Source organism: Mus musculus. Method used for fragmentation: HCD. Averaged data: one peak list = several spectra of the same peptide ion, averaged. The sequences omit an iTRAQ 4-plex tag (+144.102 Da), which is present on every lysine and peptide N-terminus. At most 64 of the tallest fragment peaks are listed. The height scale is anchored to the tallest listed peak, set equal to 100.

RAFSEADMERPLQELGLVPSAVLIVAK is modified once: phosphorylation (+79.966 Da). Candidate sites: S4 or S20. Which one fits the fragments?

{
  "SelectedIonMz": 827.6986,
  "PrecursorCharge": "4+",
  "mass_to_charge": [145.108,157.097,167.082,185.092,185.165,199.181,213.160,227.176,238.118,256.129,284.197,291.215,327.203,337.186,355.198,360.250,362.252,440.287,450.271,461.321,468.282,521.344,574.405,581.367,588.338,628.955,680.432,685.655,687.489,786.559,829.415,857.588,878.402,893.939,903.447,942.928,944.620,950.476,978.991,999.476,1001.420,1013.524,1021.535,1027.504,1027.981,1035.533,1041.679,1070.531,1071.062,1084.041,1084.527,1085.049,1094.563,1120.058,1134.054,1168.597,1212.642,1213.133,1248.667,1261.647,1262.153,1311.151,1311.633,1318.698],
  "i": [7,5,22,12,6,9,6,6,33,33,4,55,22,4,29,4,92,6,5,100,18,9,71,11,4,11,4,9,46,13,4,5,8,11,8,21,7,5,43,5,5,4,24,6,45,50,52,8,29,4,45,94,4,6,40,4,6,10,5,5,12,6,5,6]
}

Localization to S4 is in line with b16++ at 1027.981, y9 at 1041.679 and b17++ at 1084.527; localization to S20 is not. RAFS[+79.9663]EADMERPLQELGLVPSAVLIVAK, with S4 as the site.

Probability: 99%
Explained peaks: y1 = 291.215 | y2 = 362.252 | y3 = 461.321 | y4 = 574.405 | y5 = 687.489 | y6 = 786.559 | y7 = 857.588 | y8 = 944.620 | y9 = 1041.679 | y9++ = 521.344 | b7 = 1001.420 | b13++ = 878.402 | b14++ = 942.928 | b14+++ = 628.955 | b15++ = 999.476 | b16++ = 1027.981 | b16+++ = 685.655 | b17++ = 1084.527 | b18++ = 1134.054 | b22++ = 1311.151 | b4-H3PO4 = 588.338 | b7-H3PO4 = 903.447 | b13-H3PO4++ = 829.415 | b14-H3PO4++ = 893.939 | b15-H3PO4++ = 950.476 | b16-H3PO4++ = 978.991 | b17-H3PO4++ = 1035.533 | b22-H3PO4++ = 1262.153 | b23-H3PO4++ = 1318.698 | int(PS-CO) = 157.097 | int(PS-H2O) = 167.082 | int(PS) = 185.092 | int(LV-CO) = 185.165 | int(LI-CO) = 199.181 | int(LV) = 213.160 | int(LI) = 227.176 | int(PSA-H2O) = 238.118 | int(PSA) = 256.129 | int(LGL) = 284.197 | int(VPSA) = 355.198 | int(PSAVL) = 468.282 | int(PSAVLI) = 581.367 | whole tag = 145.108 | b22++ 13C = 1311.633